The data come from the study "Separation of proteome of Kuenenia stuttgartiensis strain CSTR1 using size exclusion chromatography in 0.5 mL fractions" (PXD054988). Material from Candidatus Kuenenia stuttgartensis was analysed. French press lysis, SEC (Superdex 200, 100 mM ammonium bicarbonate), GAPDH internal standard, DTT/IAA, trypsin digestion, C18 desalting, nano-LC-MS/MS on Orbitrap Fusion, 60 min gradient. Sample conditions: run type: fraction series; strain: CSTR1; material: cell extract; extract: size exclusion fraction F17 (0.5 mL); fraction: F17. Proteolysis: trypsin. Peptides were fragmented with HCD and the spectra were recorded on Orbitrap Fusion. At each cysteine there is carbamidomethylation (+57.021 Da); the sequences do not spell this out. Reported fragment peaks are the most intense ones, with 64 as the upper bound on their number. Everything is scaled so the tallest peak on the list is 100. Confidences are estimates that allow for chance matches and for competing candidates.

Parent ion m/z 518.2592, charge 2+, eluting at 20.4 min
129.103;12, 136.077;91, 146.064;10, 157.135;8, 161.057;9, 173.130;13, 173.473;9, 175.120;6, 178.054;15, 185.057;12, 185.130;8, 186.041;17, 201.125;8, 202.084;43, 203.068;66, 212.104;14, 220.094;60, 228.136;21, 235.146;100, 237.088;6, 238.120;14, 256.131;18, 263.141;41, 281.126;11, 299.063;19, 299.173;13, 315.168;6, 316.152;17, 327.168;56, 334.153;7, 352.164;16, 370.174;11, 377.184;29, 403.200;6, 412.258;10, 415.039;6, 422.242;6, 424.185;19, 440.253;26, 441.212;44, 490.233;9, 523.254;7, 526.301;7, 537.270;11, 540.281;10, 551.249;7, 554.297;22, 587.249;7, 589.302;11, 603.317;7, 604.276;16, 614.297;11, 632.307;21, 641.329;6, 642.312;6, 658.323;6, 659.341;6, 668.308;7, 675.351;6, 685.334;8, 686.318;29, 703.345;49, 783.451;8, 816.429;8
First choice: YVNPSAAINS
Match probability: 99%
PTMs: none
Chemical formula: C45H70N12O16
Monoisotopic mass: 1034.5033 Da
Mass error: +0.6 ppm
Explained intensity: 69%
Backbone bonds with an ion: 5 of 9
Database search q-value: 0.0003
Protein's organism: Kuenenia stuttgartiensis
Measured neutral mass: 1034.504 Da
Cleavage: one end was not made by the enzyme
Stretches of unproven order: Y1-V2, P4-A6, N9-S10
Marked peaks: 136.08 [Y immonium], 157.14 [internal AI-CO], 185.13 [internal AI], 202.08 [y2-H2O], 203.07 [y2-NH3], 212.10 [internal NP], 220.09 [y2], 228.14 [internal IN], 235.15 [a2], 238.12 [internal PSA-H2O], 256.13 [internal PSA], 263.14 [b2], 299.17 [internal AIN], 315.17 [y3-H2O], 316.15 [y3-NH3], 327.17 [internal PSAA], 370.17 [internal NPSA], 377.18 [b3], 440.25 [internal PSAAI], 554.30 [internal PSAAIN], 614.30 [b6-H2O], 632.31 [b6], 641.33 [y7-H2O], 642.31 [y7-NH3], 659.34 [y7], 675.35 [a7], 685.33 [b7-H2O], 686.32 [b7-NH3], 703.35 [b7], 816.43 [b8]